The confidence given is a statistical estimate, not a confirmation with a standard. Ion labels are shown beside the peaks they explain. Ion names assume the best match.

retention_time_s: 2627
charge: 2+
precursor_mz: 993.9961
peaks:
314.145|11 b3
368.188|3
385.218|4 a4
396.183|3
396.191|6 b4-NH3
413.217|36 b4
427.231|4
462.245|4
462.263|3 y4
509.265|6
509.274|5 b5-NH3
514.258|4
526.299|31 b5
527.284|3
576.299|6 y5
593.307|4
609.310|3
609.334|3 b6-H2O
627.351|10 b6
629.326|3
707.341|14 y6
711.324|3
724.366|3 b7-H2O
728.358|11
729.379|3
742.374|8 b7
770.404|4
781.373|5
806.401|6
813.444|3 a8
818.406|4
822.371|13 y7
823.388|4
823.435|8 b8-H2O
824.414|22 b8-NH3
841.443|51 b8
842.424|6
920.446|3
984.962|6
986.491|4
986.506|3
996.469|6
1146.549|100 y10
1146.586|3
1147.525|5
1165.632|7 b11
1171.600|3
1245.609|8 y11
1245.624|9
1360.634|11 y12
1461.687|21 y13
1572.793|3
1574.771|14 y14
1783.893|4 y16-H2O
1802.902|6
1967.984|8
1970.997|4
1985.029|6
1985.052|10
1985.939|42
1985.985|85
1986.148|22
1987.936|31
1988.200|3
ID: ANQVITN[+0.9840]VPNIDMNSDLK
Reliability: 99%
Modifications: deamidation on N7
Calculated monoisotopic mass: 1985.9728 Da
Precursor mass error: +2.4 ppm
Protein: RagB/SusD family nutrient uptake outer membrane protein (D1632_13010, A0A3M7L919)
Residues: 114-131
Protein's organism: Chryseobacterium nematophagum
Order taken from the database: A1-Q3, P9-I11, S15-K18

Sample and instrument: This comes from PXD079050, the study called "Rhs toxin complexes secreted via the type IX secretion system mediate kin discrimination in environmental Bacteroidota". The sample was taken from Chryseobacterium nematophagum. Experimental condition: material: culture supernatant (secreted proteins); genotype: wild type; time: overnight culture; extract: TCA precipitation. The sample was digested using trypsin. The mass spectrometer used for acquisition was timsTOF HT.